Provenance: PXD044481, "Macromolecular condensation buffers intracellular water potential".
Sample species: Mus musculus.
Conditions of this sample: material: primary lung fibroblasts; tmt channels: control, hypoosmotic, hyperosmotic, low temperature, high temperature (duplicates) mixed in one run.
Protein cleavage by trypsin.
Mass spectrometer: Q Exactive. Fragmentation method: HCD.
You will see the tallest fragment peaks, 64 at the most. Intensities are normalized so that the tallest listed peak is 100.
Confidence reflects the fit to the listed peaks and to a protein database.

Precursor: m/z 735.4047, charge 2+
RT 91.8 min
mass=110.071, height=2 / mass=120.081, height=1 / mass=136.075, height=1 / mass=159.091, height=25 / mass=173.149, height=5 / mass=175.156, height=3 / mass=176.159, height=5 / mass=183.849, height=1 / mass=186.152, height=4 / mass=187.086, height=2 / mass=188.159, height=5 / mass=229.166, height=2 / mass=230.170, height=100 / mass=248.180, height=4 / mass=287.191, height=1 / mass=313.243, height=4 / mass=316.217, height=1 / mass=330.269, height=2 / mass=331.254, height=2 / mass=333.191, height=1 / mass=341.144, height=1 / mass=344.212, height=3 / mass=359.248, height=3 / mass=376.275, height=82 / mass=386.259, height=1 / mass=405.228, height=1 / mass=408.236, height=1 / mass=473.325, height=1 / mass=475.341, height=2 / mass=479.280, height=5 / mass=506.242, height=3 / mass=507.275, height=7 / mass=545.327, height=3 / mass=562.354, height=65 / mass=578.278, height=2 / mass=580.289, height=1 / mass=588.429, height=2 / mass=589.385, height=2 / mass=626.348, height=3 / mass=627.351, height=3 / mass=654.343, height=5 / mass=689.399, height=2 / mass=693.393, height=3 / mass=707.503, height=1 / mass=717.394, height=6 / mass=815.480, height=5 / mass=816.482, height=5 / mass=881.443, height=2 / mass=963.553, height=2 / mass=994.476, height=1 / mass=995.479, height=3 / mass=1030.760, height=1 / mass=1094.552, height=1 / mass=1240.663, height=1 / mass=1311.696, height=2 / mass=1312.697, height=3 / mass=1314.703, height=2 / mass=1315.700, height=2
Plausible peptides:
  (tmt)-GGYFPENVK(tmt) selected as M+1, probability 85%
Intensity explained: 57%
Precursor neutral mass: 1468.795 Da (M+1 peak)
Order taken from the database: P5-E6
What each peak is: imm(F) 120.08, imm(Y) 136.08, intact tag 230.17, b1 287.19, a2 316.22, int. PEN 341.14, b2 344.21, y1-NH3 359.25, y1 376.28, y2 475.34, a3 479.28, b3 507.28, y3 589.39, a4 626.35, a4 isotope 627.35, b4 654.34, y5 815.48, y5 isotope 816.48, b7 994.48, b7 isotope 995.48